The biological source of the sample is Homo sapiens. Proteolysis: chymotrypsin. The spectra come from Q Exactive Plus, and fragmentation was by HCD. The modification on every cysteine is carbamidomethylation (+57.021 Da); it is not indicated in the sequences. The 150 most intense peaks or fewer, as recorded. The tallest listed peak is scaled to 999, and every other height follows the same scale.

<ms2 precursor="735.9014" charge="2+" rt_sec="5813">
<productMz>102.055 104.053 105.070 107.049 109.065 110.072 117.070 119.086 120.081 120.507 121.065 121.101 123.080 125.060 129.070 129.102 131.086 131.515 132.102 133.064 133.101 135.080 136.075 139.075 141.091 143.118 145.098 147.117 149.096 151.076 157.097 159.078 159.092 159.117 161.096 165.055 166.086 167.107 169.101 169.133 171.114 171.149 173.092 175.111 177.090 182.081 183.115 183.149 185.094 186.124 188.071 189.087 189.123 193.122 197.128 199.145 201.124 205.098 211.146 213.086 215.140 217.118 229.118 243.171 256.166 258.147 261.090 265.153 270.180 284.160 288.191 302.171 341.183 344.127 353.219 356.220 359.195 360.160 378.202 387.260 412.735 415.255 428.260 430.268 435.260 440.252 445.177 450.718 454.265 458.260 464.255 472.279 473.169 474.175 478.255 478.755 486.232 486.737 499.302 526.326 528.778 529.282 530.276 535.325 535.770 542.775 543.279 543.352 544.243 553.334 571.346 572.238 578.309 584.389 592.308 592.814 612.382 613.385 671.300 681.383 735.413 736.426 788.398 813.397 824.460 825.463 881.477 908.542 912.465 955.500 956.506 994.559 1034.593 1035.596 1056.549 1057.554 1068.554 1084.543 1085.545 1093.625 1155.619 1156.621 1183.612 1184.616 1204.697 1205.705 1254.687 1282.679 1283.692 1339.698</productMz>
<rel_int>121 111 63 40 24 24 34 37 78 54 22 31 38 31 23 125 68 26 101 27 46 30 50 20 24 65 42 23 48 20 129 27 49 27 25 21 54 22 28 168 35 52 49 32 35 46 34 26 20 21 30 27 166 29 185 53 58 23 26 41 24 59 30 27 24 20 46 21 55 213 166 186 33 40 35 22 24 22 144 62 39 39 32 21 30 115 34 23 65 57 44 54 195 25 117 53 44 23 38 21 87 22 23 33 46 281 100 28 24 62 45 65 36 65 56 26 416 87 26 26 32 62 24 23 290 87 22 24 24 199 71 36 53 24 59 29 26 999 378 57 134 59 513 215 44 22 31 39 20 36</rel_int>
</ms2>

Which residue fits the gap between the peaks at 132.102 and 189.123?
Delta = 57.021; match: glycine (G) (residue mass 57.021).

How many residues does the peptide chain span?
The peptide has 14 residues.

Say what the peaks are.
[(132.10, "y1 +L"), (189.12, "y2 +G"), (288.19, "y3 +V"), (387.26, "y4 +V"), (159.08, "b2 +SA"), (428.26, "b4 +LR"), (499.30, "b5 +A"), (612.38, "b6 +L"), (824.46, "b8 +PD"), (412.74, "b8^2"), (955.50, "b9 +M"), (478.26, "b9^2"), (1084.54, "b10 +E"), (542.78, "b10^2"), (1183.61, "b11 +V"), (592.31, "b11^2"), (1282.68, "b12 +V"), (1339.70, "b13 +G"), (171.11, "y2-H2O"), (270.18, "y3-H2O"), (584.39, "a6"), (1056.55, "a10"), (1155.62, "a11"), (1254.69, "a12"), (129.10, "int VG-CO"), (157.10, "int VG"), (171.15, "int VV-CO"), (183.15, "int LP-CO"), (199.15, "int VV"), (201.12, "int EV-CO"), (211.15, "int LP"), (213.09, "int PD"), (229.12, "int EV"), (256.17, "int VVG"), (261.09, "int ME"), (344.13, "int PDM"), (360.16, "int MEV"), (473.17, "int PDME"), (572.24, "int PDMEV"), (102.06, "Imm-E"), (104.05, "Imm-M"), (474.18, "int PDME 13C"), (478.76, "b9^2 13C"), (543.28, "b10^2 13C"), (592.81, "b11^2 13C"), (613.39, "b6 13C"), (825.46, "b8 13C"), (956.51, "b9 13C"), (1057.55, "a10 13C"), (1085.55, "b10 13C"), (1156.62, "a11 13C"), (1184.62, "b11 13C"), (1283.69, "b12 13C")]

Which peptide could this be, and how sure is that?
SALRALPDMEVVGL [very high, 99%]